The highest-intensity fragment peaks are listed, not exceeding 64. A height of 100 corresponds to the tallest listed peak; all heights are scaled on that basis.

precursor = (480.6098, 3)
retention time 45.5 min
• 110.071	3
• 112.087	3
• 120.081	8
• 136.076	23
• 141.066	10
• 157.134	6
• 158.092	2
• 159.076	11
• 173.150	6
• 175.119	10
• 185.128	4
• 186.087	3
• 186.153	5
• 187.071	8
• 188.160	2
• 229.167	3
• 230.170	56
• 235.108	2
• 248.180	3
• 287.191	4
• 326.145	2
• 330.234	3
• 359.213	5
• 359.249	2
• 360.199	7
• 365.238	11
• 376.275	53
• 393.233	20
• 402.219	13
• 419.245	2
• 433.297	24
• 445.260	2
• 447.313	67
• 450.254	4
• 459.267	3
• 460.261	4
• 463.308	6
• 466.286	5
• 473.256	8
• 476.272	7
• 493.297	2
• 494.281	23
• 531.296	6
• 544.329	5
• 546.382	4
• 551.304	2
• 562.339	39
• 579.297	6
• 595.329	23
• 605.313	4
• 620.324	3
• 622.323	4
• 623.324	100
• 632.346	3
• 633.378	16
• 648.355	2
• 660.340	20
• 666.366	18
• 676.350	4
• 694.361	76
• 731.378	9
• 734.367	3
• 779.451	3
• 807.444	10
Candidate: (+229.16)-YTEALADAK(+229.16)
Assignment confidence: confident
Modifications: a TMT 6/10/11-plex tag on the N-terminus and a TMT 6/10/11-plex tag on K9
Calculated monoisotopic mass: 1438.8073 Da
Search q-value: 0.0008
Order taken from the database: none
Identified fragments:
m/z 136.076: imm. Y
m/z 157.134: internal-AL-CO
m/z 159.076: internal-AD-CO
m/z 185.128: internal-AL
m/z 187.071: internal-AD
m/z 230.170: intact tag
m/z 359.249: y1-NH3
m/z 365.238: a1
m/z 376.275: y1
m/z 393.233: b1
m/z 447.313: y2
m/z 466.286: a2
m/z 476.272: b2-H2O
m/z 494.281: b2
m/z 544.329: y3-H2O
m/z 562.339: y3
m/z 595.329: a3
m/z 605.313: b3-H2O
m/z 623.324: b3
m/z 633.378: y4
m/z 666.366: a4
m/z 676.350: b4-H2O
m/z 694.361: b4
m/z 779.451: a5
m/z 807.444: b5

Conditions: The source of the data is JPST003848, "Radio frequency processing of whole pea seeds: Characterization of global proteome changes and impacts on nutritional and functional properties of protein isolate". Origin (species): Lathyrus oleraceus subsp. oleraceus. Recorded for this sample: material: seed protein isolate. Proteolytic enzyme: trypsin. The instrument was Q Exactive, and the fragmentation method was HCD.